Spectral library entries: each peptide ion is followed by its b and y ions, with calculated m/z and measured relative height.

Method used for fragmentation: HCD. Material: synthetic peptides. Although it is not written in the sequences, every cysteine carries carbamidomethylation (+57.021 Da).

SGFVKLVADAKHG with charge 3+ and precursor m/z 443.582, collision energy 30
145.061 42 b2
206.619 40 y4++
213.098 100 y2
264.132 11 y5++
292.129 34 b3
299.651 24 y6++
341.193 14 y3
391.198 20 b4
412.230 33 y4
469.775 42 y9++
519.309 39 y10++
527.257 45 y5
592.843 21 y11++
598.294 76 y6
621.354 30 y12++
632.377 60 b6
697.363 30 y7
731.445 18 b7
810.447 30 y8
938.542 8 y9

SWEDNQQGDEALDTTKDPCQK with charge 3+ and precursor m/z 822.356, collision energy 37
147.113 6 y1
274.119 40 b2
275.171 10 y2
403.161 4 b3
435.202 12 y3
438.716 1 y7++
489.240 2 y8++
518.188 2 b4
532.255 100 y4
546.753 3 y9++
603.295 2 y10++
632.231 2 b5
638.814 2 y11++
647.282 13 y5
703.335 1 y12++
775.377 7 y6
789.359 3 y14++
876.424 8 y7
977.472 9 y8
1092.499 11 y9
1205.583 6 y10
1276.620 5 y11
1577.711 4 y14

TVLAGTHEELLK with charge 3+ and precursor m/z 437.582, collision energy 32
147.113 84 y1
201.123 82 b2
260.197 28 y2
314.207 3 b3
373.281 11 y3
384.716 47 y6++
405.211 1 b8++
435.240 20 y7++
463.751 57 y8++
499.269 100 y9++
502.324 16 y4
555.811 54 y10++
605.346 2 y11++
631.366 26 y5
768.425 29 y6
869.473 8 y7
926.494 36 y8
938.458 1 b9
997.531 23 y9
1110.615 1 y10

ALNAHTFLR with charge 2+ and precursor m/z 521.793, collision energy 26
175.119 17 y1
185.128 23 b2
288.203 5 y2
299.171 32 b3
337.193 18 y5++
370.208 13 b4
372.711 11 y6++
429.733 100 y7++
435.271 14 y3
486.275 35 y8++
507.267 14 b5
536.319 44 y4
608.315 8 b6
673.378 73 y5
744.415 42 y6
755.383 3 b7
858.458 76 y7
868.468 10 b8

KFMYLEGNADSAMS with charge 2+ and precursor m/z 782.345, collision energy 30
106.050 7 y1
237.090 100 y2
276.171 11 b2
407.211 31 b3
527.755 28 b9++
570.274 36 b4
585.268 14 b10++
628.784 26 b11++
683.359 67 b5
812.401 47 b6
869.423 18 b7
983.466 29 b8
1054.503 28 b9
1169.530 32 b10
1256.562 14 b11
1327.599 73 b12

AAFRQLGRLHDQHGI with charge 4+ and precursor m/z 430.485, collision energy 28
132.102 2 y1
143.081 9 b2
189.123 6 y2
223.629 1 b4++
285.138 1 y5++
287.658 1 b5++
326.182 4 y3
353.667 1 y6++
382.544 1 y10+++
384.225 1 b10+++
422.567 1 b11+++
446.251 1 b4
450.762 1 b8++
454.241 12 y4
465.253 1 b12+++
477.264 5 y12+++
488.260 1 y8++
507.304 1 b9++
510.939 4 b13+++
516.770 7 y9++
526.287 100 y13+++
529.947 6 b14+++
549.966 94 y14+++
569.268 2 y5
573.312 3 y10++
574.310 2 b5
575.833 1 b10++
633.347 4 b11++
637.342 1 y11++
697.376 5 b12++
819.411 1 y7

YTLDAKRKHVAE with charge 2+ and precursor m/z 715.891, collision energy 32
148.060 6 y1
219.098 5 y2
265.118 27 b2
318.166 3 y3
455.225 18 y4
469.780 23 y8++
493.229 12 b4
527.294 15 y9++
557.312 16 b9++
583.320 6 y5
583.836 42 y10++
606.846 100 b10++
634.359 36 y11++
642.365 64 b11++
739.421 12 y6
848.462 4 b7
867.516 11 y7
938.553 22 y8
976.557 22 b8
1053.580 30 y9
1113.616 5 b9
1166.664 24 y10

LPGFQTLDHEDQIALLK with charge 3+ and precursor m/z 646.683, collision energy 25
147.113 9 y1
211.144 10 b2
260.197 6 y2
268.166 1 b3
373.281 2 y3
415.234 3 b4
444.318 3 y4
505.259 6 b9++
533.798 11 y9++
543.293 1 b5
557.402 1 y5
569.780 6 b10++
591.312 3 y10++
627.293 6 b11++
647.854 2 y11++
685.461 3 y6
691.323 9 b12++
698.378 11 y12++
747.865 7 b13++
762.407 13 y13++
783.383 24 b14++
800.488 8 y7
835.941 14 y14++
839.925 9 b15++
864.452 100 y15++
872.451 6 b8
912.978 71 y16++
929.530 8 y8
1009.510 1 b9
1066.589 3 y9
1181.616 1 y10

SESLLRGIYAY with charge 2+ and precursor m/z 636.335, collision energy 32
182.081 100 y1
217.082 31 b2
253.118 41 y2
304.114 11 b3
416.182 4 y3
417.198 3 b4
428.748 2 b8++
545.798 1 b10++
686.383 13 b6
742.388 15 y6
743.405 20 b7
855.472 28 y7
856.489 69 b8
968.556 12 y8
1019.552 67 b9
1055.588 64 y9
1090.589 46 b10

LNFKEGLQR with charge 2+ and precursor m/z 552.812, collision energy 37
175.119 19 y1
228.134 46 b2
303.178 6 y2
345.184 1 b6++
365.714 18 y6++
375.203 3 b3
416.262 4 y3
439.248 16 y7++
465.756 1 b8++
473.283 60 y4
496.270 13 y8++
503.298 1 b4
602.326 100 y5
632.340 2 b5
689.362 1 b6
730.421 59 y6
877.489 44 y7
991.532 10 y8